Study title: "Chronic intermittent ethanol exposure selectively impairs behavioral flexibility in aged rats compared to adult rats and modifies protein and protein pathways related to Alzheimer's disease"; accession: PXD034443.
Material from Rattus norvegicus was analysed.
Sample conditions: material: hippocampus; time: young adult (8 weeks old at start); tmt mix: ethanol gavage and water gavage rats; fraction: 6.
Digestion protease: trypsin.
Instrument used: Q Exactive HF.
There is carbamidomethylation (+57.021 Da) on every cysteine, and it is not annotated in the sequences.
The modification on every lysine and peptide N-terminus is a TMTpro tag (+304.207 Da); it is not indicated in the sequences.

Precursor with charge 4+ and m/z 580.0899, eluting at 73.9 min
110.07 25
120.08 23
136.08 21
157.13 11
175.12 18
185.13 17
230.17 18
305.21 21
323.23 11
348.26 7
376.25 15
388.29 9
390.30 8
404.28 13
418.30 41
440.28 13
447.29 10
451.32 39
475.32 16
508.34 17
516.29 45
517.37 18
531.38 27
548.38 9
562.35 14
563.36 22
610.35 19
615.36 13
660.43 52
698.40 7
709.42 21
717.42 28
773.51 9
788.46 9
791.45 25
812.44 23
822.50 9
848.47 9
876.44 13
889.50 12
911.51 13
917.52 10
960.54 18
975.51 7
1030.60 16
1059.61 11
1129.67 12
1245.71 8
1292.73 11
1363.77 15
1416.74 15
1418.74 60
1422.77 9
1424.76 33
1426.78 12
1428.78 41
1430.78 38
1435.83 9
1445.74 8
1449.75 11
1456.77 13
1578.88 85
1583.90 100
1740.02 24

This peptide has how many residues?
16 residues in total.

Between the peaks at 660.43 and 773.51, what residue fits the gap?
Gap: 113.08 | Match: leucine or isoleucine (L/I) | Residue mass: 113.08

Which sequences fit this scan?
IIEINGQSVVATAHEK, 0.99

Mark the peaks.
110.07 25 imm. H
120.08 23 unassigned
136.08 21 unassigned
157.13 11 unassigned
175.12 18 unassigned
185.13 17 unassigned
230.17 18 unassigned
305.21 21 intact tag
323.23 11 unassigned
348.26 7 unassigned
376.25 15 unassigned
388.29 9 unassigned
390.30 8 a1
404.28 13 unassigned
418.30 41 b1
440.28 13 unassigned
447.29 10 unassigned
451.32 39 y1
475.32 16 unassigned
508.34 17 unassigned
516.29 45 unassigned
517.37 18 unassigned
531.38 27 b2
548.38 9 unassigned
562.35 14 y2-H2O
563.36 22 unassigned
610.35 19 unassigned
615.36 13 unassigned
660.43 52 b3
698.40 7 unassigned
709.42 21 unassigned
717.42 28 y3
773.51 9 b4
788.46 9 y4
791.45 25 unassigned
812.44 23 unassigned
822.50 9 unassigned
848.47 9 unassigned
876.44 13 unassigned
889.50 12 y5
911.51 13 unassigned
917.52 10 unassigned
960.54 18 y6
975.51 7 unassigned
1030.60 16 unassigned
1059.61 11 y7
1129.67 12 unassigned
1245.71 8 y9
1292.73 11 unassigned
1363.77 15 unassigned
1416.74 15 unassigned
1418.74 60 unassigned
1422.77 9 unassigned
1424.76 33 unassigned
1426.78 12 unassigned
1428.78 41 unassigned
1430.78 38 unassigned
1435.83 9 unassigned
1445.74 8 unassigned
1449.75 11 unassigned
1456.77 13 unassigned
1578.88 85 unassigned
1583.90 100 b13-NH3
1740.02 24 unassigned

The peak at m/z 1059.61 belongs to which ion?
That's y7 at m/z 1059.61, in other words the last 7 residues (VATAHEK), charge 1+.

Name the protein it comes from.
Amyloid-beta A4 precursor protein-binding family A member 2 (Apba2, O35431), residues 701 to 716.